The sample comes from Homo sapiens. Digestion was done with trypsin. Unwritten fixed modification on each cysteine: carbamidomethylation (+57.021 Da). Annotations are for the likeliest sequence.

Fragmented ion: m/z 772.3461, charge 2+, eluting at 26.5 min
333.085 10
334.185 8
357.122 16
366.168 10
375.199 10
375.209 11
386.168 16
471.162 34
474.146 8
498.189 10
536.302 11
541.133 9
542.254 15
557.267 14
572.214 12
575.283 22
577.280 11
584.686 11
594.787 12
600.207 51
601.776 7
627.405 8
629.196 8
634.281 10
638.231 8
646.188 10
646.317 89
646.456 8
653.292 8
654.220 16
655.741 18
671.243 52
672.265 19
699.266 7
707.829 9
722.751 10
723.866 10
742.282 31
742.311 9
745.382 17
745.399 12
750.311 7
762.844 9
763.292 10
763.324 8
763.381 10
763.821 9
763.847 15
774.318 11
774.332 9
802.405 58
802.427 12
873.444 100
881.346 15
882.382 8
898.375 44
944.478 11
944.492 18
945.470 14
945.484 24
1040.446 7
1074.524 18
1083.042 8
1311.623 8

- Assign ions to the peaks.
  357.122 -> b2, 375.199 -> y3, 386.168 -> int(NEAA), 471.162 -> b3, 557.267 -> y5-H2O, 572.214 -> a4, 575.283 -> y5, 600.207 -> b4, 646.317 -> y6, 654.220 -> b5-NH3, 671.243 -> b5, 742.282 -> b6, 745.382 -> y7, 802.405 -> y8, 873.444 -> y9, 881.346 -> b8-NH3, 898.375 -> b8, 944.478 -> y10, 1040.446 -> b10

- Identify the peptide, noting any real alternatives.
  Y(ph)LNEAAGVAAEEAR (high, 99%)

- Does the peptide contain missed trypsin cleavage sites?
  None were missed.